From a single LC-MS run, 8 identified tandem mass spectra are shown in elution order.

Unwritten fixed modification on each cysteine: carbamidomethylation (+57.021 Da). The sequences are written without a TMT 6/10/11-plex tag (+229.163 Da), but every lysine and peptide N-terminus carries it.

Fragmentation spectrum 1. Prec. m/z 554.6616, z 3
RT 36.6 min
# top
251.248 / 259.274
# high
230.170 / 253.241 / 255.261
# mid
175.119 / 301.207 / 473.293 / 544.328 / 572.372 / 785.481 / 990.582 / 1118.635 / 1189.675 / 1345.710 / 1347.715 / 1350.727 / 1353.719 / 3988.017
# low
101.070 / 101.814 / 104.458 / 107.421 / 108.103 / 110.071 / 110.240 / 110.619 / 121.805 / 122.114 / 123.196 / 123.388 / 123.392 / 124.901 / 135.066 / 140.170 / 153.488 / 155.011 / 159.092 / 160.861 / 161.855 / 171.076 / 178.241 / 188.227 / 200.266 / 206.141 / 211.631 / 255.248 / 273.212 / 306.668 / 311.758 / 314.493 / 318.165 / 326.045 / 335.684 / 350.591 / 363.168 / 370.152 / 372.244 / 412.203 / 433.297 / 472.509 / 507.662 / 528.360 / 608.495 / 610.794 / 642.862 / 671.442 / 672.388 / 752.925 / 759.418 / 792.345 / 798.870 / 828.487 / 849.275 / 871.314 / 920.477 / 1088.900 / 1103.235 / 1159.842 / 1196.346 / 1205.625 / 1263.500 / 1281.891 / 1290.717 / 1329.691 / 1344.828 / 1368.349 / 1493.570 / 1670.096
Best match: AATAQSTNVGKR
Assignment confidence: high, 99%
Peaks accounted for: 101.070 (Imm-Q) | 175.119 (y1) | 230.170 (intact tag) | 273.212 (a1) | 301.207 (b1) | 372.244 (b2) | 473.293 (b3) | 544.328 (b4) | 572.372 (y3-NH3) | 671.442 (y4-NH3) | 672.388 (b5) | 759.418 (b6) | 785.481 (y5-NH3) | 990.582 (y7) | 1118.635 (y8) | 1189.675 (y9) | 1290.717 (y10)

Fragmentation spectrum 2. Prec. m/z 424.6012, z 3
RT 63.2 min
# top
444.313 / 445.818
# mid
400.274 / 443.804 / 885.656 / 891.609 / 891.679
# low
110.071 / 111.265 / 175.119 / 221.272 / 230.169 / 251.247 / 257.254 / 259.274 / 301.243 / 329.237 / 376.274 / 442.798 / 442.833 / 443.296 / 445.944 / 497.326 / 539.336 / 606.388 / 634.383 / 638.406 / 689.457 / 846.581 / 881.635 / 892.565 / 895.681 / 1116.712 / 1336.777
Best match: VAPHVYK
Assignment confidence: fairly high, 90%
Peaks accounted for: 110.071 (Imm-H) | 230.169 (intact tag) | 301.243 (a1) | 329.237 (b1) | 376.274 (y1) | 400.274 (b2) | 497.326 (b3) | 539.336 (y2) | 606.388 (a4) | 634.383 (b4) | 638.406 (y3)

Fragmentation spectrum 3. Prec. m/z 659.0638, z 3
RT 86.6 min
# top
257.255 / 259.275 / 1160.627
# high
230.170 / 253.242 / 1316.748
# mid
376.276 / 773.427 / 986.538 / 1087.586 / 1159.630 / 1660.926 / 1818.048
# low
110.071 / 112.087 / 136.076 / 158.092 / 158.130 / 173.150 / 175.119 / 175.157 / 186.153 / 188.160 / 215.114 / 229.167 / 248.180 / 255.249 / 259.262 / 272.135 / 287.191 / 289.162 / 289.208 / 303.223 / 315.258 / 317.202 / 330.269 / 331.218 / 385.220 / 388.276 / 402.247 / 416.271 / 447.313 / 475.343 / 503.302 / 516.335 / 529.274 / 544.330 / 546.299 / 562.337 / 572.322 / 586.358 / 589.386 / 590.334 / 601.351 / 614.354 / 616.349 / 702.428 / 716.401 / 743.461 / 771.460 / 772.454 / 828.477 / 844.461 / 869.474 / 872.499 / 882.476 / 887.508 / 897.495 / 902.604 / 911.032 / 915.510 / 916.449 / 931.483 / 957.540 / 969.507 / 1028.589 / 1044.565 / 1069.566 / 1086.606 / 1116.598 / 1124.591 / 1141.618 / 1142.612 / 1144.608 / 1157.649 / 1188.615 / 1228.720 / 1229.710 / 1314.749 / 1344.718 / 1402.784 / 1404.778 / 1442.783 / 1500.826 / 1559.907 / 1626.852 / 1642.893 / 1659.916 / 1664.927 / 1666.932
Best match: SVSSPNDKLNVK
Assignment confidence: fairly high, 90%
Peaks accounted for: 230.170 (intact tag) | 289.208 (a1) | 317.202 (b1) | 376.276 (y1) | 388.276 (a2) | 416.271 (b2) | 475.343 (y2) | 503.302 (b3) | 562.337 (a4) | 572.322 (b4-H2O) | 589.386 (y3) | 590.334 (b4) | 771.460 (y10-H2O²⁺) | 916.449 (b7) | 1559.907 (y10)
Another precursor seems to contribute: TNVGGIGSIGGR [z=2] - 175.119 (y1) | 289.162 (y3) | 402.247 (y4) | 544.330 (b3) | 546.299 (y6) | 601.351 (b4) | 716.401 (y8) | 773.427 (y9) | 828.477 (b7) | 872.499 (y10) | 915.510 (b8) | 986.538 (y11) | 1028.589 (b9)

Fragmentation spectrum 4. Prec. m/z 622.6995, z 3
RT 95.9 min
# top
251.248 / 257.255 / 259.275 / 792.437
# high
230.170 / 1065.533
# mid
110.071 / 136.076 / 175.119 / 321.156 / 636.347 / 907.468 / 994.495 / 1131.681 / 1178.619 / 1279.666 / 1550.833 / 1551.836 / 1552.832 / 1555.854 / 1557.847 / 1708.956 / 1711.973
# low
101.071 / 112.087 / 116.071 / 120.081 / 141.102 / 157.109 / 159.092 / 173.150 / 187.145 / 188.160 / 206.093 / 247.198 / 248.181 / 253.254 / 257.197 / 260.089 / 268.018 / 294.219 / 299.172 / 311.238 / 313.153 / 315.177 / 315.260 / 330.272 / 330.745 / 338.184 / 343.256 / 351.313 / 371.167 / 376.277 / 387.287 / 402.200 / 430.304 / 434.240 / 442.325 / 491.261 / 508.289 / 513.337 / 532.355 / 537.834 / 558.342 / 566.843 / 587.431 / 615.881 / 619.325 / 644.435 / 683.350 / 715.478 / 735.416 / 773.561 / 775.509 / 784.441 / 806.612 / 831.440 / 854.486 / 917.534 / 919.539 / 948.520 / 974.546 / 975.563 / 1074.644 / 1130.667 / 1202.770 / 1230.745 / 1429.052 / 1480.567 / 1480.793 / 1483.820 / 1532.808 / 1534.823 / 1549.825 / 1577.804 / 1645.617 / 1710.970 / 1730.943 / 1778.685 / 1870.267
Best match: KTIASDGVQGLYR
Assignment confidence: high, 99%
Peaks accounted for: 101.071 (Imm-Q) | 112.087 (Imm-R-NH3) | 136.076 (Imm-Y) | 157.109 (y1-H2O) | 175.119 (y1) | 230.170 (intact tag) | 260.089 (int(SDG)) | 294.219 (b1²⁺) | 299.172 (int(QGL)) | 321.156 (y2-NH3) | 338.184 (y2) | 434.240 (y3-NH3) | 491.261 (y4-NH3) | 508.289 (y4) | 537.834 (b6²⁺) | 587.431 (b1) | 615.881 (b8²⁺) | 619.325 (y5-NH3) | 636.347 (y5) | 735.416 (y6) | 773.561 (a3) | 792.437 (y7) | 907.468 (y8) | 994.495 (y9) | 1065.533 (y10) | 1131.681 (b7) | 1178.619 (y11) | 1230.745 (b8) | 1279.666 (y12)

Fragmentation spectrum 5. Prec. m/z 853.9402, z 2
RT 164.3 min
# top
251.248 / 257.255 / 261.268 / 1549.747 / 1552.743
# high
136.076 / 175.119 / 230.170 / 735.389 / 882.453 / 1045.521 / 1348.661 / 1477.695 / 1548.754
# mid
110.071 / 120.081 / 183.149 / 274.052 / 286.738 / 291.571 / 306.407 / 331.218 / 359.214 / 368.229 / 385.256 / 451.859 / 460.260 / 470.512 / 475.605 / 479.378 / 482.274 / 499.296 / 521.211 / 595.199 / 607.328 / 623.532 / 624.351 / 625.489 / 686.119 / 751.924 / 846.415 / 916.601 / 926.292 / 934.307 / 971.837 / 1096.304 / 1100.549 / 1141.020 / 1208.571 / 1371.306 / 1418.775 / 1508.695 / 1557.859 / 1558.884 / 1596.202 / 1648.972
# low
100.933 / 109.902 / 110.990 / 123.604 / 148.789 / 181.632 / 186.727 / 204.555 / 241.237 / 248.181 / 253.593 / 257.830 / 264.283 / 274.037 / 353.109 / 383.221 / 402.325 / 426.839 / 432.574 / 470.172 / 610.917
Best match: ETFQFYYNPLR
Assignment confidence: high, 99%
Peaks accounted for: 120.081 (Imm-F) | 136.076 (Imm-Y) | 175.119 (y1) | 230.170 (intact tag) | 331.218 (a1) | 359.214 (b1) | 368.229 (y3-NH3) | 385.256 (y3) | 460.260 (b2) | 482.274 (y4-NH3) | 499.296 (y4) | 607.328 (b3) | 735.389 (b4) | 882.453 (b5) | 1045.521 (b6) | 1100.549 (y8) | 1208.571 (b7) | 1348.661 (y10)

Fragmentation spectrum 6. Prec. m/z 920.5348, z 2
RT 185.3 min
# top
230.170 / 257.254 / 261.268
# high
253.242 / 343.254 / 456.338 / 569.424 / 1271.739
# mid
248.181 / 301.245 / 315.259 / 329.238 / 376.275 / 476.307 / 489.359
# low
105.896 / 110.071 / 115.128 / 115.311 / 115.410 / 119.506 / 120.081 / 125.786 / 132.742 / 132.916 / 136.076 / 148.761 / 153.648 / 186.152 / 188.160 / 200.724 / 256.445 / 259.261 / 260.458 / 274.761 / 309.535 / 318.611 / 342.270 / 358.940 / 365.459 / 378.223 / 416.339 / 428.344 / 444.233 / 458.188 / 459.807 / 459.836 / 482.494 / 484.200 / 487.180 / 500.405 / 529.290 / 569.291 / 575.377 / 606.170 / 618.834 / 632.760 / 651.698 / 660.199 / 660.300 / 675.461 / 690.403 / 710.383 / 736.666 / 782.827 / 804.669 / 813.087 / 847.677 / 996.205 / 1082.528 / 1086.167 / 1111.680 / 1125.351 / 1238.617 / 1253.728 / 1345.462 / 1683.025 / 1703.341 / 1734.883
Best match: VFVDGGDYVGLLK
Assignment confidence: fairly high, 90%
Peaks accounted for: 120.081 (Imm-F) | 136.076 (Imm-Y) | 230.170 (intact tag) | 301.245 (a1) | 329.238 (b1) | 376.275 (y1) | 476.307 (b2) | 489.359 (y2) | 575.377 (b3) | 690.403 (b4) | 1082.528 (b8) | 1238.617 (b10)

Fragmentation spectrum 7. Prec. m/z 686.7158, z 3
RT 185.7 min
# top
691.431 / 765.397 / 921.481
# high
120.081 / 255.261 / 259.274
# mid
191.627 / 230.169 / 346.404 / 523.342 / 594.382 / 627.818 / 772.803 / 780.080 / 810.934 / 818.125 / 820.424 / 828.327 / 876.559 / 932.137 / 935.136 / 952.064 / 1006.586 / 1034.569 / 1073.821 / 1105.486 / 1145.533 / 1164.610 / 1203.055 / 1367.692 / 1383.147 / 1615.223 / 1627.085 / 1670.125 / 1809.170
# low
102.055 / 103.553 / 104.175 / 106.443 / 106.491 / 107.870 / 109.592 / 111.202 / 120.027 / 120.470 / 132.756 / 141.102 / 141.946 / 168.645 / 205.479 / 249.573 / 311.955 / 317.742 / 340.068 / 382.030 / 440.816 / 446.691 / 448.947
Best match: GVTYDVGLEGFPAFK
Assignment confidence: fairly high, 90%
Peaks accounted for: 102.055 (Imm-E) | 120.081 (Imm-F) | 230.169 (intact tag) | 523.342 (y2) | 594.382 (y3) | 691.431 (y4) | 765.397 (b5) | 921.481 (b7) | 1034.569 (b8) | 1367.692 (b11)

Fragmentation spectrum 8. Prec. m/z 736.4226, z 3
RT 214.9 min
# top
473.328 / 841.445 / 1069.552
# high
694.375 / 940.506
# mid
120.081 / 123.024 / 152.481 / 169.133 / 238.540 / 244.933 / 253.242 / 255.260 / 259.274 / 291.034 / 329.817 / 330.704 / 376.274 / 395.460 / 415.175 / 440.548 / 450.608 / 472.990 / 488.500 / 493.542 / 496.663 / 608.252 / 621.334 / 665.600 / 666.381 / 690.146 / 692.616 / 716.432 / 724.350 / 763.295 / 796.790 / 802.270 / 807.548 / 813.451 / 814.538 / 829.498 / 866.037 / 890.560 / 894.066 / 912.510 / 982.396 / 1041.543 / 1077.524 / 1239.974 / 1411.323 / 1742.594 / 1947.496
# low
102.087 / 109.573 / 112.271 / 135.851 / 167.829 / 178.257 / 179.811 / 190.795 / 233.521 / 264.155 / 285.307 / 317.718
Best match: FGPYFVEPVIAGLDPK
Assignment confidence: fairly high, 90%
Peaks accounted for: 120.081 (Imm-F) | 376.274 (y1) | 473.328 (y2) | 666.381 (a4) | 694.375 (b4) | 813.451 (a5) | 829.498 (y6) | 841.445 (b5) | 912.510 (a6) | 940.506 (b6) | 1069.552 (b7)

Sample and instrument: Sample species: Mytilus galloprovincialis. Sample conditions: run type: fraction series; material: gills; mixed conditions: control, solvent control (acetone) and TDCPP 10 µg/L at 7 and 28 days; extract: high pH reversed-phase peptide fraction; fraction: fraction 6. Digestion enzyme: trypsin. Instrument for these spectra: LTQ Orbitrap Elite.